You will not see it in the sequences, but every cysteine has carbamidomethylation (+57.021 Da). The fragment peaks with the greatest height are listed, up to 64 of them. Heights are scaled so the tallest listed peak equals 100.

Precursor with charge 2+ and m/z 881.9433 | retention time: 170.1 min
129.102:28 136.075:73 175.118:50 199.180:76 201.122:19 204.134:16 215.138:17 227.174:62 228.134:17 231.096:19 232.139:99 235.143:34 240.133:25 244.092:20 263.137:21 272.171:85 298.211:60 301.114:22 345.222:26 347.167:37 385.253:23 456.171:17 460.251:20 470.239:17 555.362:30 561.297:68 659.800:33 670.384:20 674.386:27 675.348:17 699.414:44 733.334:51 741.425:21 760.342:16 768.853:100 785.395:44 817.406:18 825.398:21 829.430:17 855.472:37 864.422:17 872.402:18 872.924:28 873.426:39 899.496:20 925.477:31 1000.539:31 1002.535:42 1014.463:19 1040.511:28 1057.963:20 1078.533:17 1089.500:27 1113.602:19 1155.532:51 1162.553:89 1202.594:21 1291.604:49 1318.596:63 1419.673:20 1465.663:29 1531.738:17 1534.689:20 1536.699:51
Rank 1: LIAFYDDNHITIDGR
Probability correct: 0.99
Modifications: none; Elemental formula: C79H119N21O25; Error: +2.0 ppm; Cleavages seen: 13 of 14; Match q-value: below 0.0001; Observed mass: 1761.872 Da; Order taken from the database: N8-H9
Annotation: Imm-Y 136.075, y1 175.118, a2 199.180, internal IT 215.138, b2 227.174, y2 232.139, b3 298.211, y3 347.167, y4 460.251, y5 561.297, y11 2+ 659.800, y6 674.386, y12 2+ 733.334, y13-NH3 2+ 760.342, y13 2+ 768.853, y14 2+ 825.398, precursor-H2O 2+ 872.924, precursor-NH3 2+ 873.426, y8 925.477, y9 1040.511, b9 1089.500, y10 1155.532, y11 1318.596, y12 1465.663, b13 1531.738, y13 1536.699

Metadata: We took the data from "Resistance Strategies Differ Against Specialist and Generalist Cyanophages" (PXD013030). Recorded for this sample: organism: Synechococcus; treatment: cyanophage infection. Peptides were produced with trypsin as the protease. Instrument used: Q Exactive. Fragmentation used: HCD.